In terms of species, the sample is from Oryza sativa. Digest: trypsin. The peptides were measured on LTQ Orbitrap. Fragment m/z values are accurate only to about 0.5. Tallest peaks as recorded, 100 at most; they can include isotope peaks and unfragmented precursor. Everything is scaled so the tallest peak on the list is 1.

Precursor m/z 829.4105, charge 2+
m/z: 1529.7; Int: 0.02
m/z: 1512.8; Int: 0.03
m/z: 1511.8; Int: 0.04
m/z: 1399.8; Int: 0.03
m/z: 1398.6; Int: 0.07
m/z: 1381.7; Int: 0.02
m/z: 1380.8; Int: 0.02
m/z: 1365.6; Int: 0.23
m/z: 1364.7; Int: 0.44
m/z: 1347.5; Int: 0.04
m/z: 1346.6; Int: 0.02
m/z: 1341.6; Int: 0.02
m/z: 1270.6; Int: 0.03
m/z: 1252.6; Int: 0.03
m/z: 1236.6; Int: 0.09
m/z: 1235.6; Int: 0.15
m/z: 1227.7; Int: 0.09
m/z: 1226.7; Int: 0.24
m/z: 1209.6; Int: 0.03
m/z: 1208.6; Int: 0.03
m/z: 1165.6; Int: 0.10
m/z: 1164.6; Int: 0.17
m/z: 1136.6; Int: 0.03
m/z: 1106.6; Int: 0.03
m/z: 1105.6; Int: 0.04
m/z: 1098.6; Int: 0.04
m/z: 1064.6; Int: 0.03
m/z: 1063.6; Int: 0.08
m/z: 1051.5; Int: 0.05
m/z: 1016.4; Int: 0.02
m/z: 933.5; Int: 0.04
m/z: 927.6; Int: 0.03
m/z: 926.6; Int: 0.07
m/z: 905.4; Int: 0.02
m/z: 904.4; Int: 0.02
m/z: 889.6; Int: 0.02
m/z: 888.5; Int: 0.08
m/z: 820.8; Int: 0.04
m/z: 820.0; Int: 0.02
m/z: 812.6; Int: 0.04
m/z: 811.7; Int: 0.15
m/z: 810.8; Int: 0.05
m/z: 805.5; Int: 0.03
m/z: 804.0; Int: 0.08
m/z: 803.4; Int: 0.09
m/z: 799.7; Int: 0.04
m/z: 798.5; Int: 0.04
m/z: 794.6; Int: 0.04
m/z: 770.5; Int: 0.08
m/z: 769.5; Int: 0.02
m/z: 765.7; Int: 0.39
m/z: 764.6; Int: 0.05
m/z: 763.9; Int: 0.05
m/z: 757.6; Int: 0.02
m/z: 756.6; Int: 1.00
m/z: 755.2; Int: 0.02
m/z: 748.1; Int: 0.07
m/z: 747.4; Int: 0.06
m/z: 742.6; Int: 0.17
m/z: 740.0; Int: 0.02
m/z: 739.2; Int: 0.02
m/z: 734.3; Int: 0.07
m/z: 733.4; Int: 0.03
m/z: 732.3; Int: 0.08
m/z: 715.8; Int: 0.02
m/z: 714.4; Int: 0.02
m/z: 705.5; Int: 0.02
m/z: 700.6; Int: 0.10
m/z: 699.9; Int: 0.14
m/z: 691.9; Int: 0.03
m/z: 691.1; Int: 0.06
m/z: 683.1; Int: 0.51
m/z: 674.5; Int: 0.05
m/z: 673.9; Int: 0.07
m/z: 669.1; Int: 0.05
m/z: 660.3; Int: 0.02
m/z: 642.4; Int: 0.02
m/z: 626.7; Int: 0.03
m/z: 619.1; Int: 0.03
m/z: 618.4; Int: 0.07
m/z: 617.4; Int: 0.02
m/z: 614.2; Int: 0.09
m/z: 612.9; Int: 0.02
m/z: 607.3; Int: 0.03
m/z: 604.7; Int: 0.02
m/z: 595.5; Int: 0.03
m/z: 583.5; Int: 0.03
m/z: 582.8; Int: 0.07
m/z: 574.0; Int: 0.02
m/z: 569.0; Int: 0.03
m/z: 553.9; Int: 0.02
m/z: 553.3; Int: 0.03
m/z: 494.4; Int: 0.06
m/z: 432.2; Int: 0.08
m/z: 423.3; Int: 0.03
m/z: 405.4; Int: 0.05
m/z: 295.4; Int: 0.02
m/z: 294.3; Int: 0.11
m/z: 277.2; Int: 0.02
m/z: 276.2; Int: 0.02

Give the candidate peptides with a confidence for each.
{"MKGDYHRYLAEFK": "very high, 98%"}

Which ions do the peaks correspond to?
y2-H2O = 276.2, y2 = 294.3, y3 = 423.3, b4 = 432.2, y4 = 494.4, y5 = 607.3, y9++ = 614.2, b11++ = 683.1, y11++ = 699.9, b6 = 732.3, b6 M+1 = 733.4, b12++ = 756.6, y12++ = 763.9, y6 = 770.5, b7 = 888.5, b7 M+1 = 889.6, y7 = 926.6, y7 M+1 = 927.6, b8 = 1051.5, y8 = 1063.6, y8 M+1 = 1064.6, a9 = 1136.6, b9 = 1164.6, b9 M+1 = 1165.6, y9-H2O = 1208.6, y9 = 1226.7, y9 M+1 = 1227.7, b10 = 1235.6, b10 M+1 = 1236.6, y10 = 1341.6, b11-H2O = 1346.6, b11 = 1364.7, b11 M+1 = 1365.6, y11 = 1398.6, b12 = 1511.8, b12 M+1 = 1512.8

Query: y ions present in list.
y2, y3, y4, y5, y6, y7, y8, y9, y10, y11 and y12.

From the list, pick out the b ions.
b4, b6, b7, b8, b9, b10, b11 and b12.